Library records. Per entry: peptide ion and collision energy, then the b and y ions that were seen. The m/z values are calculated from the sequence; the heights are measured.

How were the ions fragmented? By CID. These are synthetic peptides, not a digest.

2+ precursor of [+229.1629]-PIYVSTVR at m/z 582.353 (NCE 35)
175.119   45 <y1>
274.187   6 <y2>
327.223   2 <b1>
375.235   4 <y3>
440.307   59 <b2>
462.267   31 <y4>
561.336   80 <y5>
603.370   100 <b3>
702.439   88 <b4>
724.399   90 <y6>
789.471   45 <b5>
837.483   33 <y7>
890.518   73 <b6>
989.587   84 <b7>

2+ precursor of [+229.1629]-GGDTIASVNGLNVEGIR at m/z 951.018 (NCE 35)
287.192   3 <b1>
344.213   5 <b2>
345.224   22 <y3>
459.240   100 <b3>
474.267   5 <y4>
560.288   32 <b4>
573.336   4 <y5>
671.378   2 <y13^2+>
673.372   40 <b5>
687.378   11 <y6>
721.902   1 <y14^2+>
744.409   36 <b6>
779.415   3 <y15^2+>
800.462   6 <y7>
831.441   23 <b7>
857.484   30 <y8>
930.509   20 <b8>
971.527   34 <y9>
1044.552   19 <b9>
1070.595   17 <y10>
1101.574   10 <b10>
1157.627   45 <y11>
1214.658   14 <b11>
1228.664   58 <y12>
1328.701   11 <b12>
1341.749   17 <y13>
1427.769   9 <b13>
1442.796   89 <y14>
1556.812   20 <b14>
1557.823   17 <y15>
1613.833   4 <b15>
1614.845   7 <y16>
1726.917   13 <b16>

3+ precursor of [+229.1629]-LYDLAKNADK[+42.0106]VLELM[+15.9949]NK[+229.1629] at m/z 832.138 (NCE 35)
343.254   23 <b1>
375.723   13 <y4^2+>
376.276   54 <y1>
440.244   9 <y5^2+>
490.319   68 <y2>
496.786   11 <y6^2+>
506.318   2 <b2>
524.305   6 <b7^2+>
546.320   15 <y7^2+>
559.824   5 <b8^2+>
617.337   17 <b9^2+>
621.345   9 <b3>
637.354   87 <y3>
702.390   27 <b10^2+>
724.405   10 <y10^2+>
734.429   9 <b4>
750.438   97 <y4>
751.924   100 <b11^2+>
781.427   11 <y11^2+>
805.466   36 <b5>
808.466   62 <b12^2+>
872.988   95 <b13^2+>
879.481   54 <y5>
880.993   32 <y13^2+>
929.530   40 <b14^2+>
933.561   9 <b6>
937.535   5 <y14^2+>
992.565   38 <y6>
995.048   22 <y15^2+>
1003.047   46 <b15^2+>
1047.604   4 <b7>
1060.069   18 <b16^2+>
1076.580   1 <y16^2+>
1091.633   5 <y7>
1118.641   10 <b8>
1233.668   9 <b9>
1261.739   6 <y8>
1376.766   3 <y9>
1403.773   3 <b10>
1502.842   12 <b11>
1615.926   6 <b12>

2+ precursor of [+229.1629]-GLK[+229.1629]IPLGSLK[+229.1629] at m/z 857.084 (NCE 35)
287.192   4 <b1>
376.276   33 <y1>
400.276   7 <b2>
489.360   9 <y2>
540.881   5 <b6^2+>
569.392   2 <b7^2+>
576.392   9 <y3>
612.908   5 <b8^2+>
633.413   26 <y4>
657.450   8 <y8^2+>
669.450   8 <b9^2+>
713.992   14 <y9^2+>
746.497   5 <y5>
757.534   100 <b3>
870.618   73 <b4>
956.634   32 <y7>
967.670   2 <b5>
1080.755   14 <b6>
1137.776   7 <b7>
1224.808   7 <b8>
1313.892   13 <y8>
1337.892   20 <b9>
1426.976   3 <y9>

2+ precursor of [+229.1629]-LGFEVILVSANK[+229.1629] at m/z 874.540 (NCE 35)
343.254   51 <b1>
376.276   63 <y1>
400.276   46 <b2>
430.774   3 <y6^2+>
487.316   11 <y7^2+>
490.319   29 <y2>
536.850   9 <y8^2+>
547.344   26 <b3>
561.356   26 <y3>
601.371   6 <y9^2+>
648.388   94 <y4>
676.387   77 <b4>
703.416   14 <y11^2+>
747.456   57 <y5>
775.455   100 <b5>
860.540   49 <y6>
888.539   77 <b6>
973.624   60 <y7>
1001.623   89 <b7>
1072.693   29 <y8>
1100.692   60 <b8>
1187.724   23 <b9>
1201.735   23 <y9>
1258.761   11 <b10>
1348.804   11 <y10>
1372.804   17 <b11>
1405.825   43 <y11>

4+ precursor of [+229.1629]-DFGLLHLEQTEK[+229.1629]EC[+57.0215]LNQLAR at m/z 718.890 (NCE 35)
301.174   1 <y5^2+>
345.197   3 <b1>
456.761   36 <b6^2+>
487.299   2 <y4>
492.266   1 <b2>
513.303   15 <b7^2+>
549.287   6 <b3>
573.640   1 <y12^3+>
577.824   22 <b8^2+>
601.342   4 <y5>
616.654   1 <y13^3+>
624.021   8 <b12^3+>
641.853   11 <b9^2+>
654.349   4 <y14^3+>
662.371   31 <b4>
667.035   10 <b13^3+>
680.882   18 <y9^2+>
692.377   30 <b10^2+>
700.035   43 <y15^3+>
737.730   2 <y16^3+>
745.403   15 <y10^2+>
756.898   5 <b11^2+>
758.073   3 <b15^3+>
775.455   72 <b5>
794.432   3 <y18^3+>
795.927   32 <y11^2+>
838.774   8 <b17^3+>
843.455   7 <y19^3+>
859.956   40 <y12^2+>
874.456   5 <y7>
876.468   5 <b18^3+>
900.147   5 <b19^3+>
912.514   6 <b6>
924.478   100 <y13^2+>
935.527   1 <b12^2+>
981.020   83 <y14^2+>
1000.049   7 <b13^2+>
1003.499   4 <y8>
1049.549   12 <y15^2+>
1106.091   2 <y16^2+>

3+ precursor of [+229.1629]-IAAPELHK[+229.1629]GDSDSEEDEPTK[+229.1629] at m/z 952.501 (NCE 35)
343.254   31 <b1>
376.276   46 <y1>
414.291   15 <b2>
474.248   15 <y6^2+>
485.328   23 <b3>
574.376   46 <y3>
659.916   15 <b8^2+>
703.419   62 <y4>
711.424   23 <b5>
745.940   69 <b10^2+>
769.339   8 <y12^2+>
818.446   23 <y5>
824.508   15 <b6>
846.970   100 <b12^2+>
890.486   23 <b13^2+>
1016.497   23 <y14^2+>
1019.528   15 <b15^2+>
1073.039   15 <y15^2+>
1076.531   54 <y7>
1077.042   46 <b16^2+>
1141.563   31 <b17^2+>
1163.563   38 <y8>
1186.087   23 <y17^2+>
1221.605   8 <y18^2+>
1240.613   15 <b19^2+>
1257.124   31 <y19^2+>
1278.590   8 <y9>
1365.622   31 <y10>

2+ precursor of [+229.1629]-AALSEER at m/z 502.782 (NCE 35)
175.119   22 <y1>
301.207   7 <b1>
304.162   85 <y2>
317.164   2 <y5^2+>
372.244   9 <b2>
433.204   3 <y3>
485.328   35 <b3>
520.236   4 <y4>
572.361   14 <b4>
633.320   5 <y5>
701.403   100 <b5>
704.357   10 <y6>
830.446   33 <b6>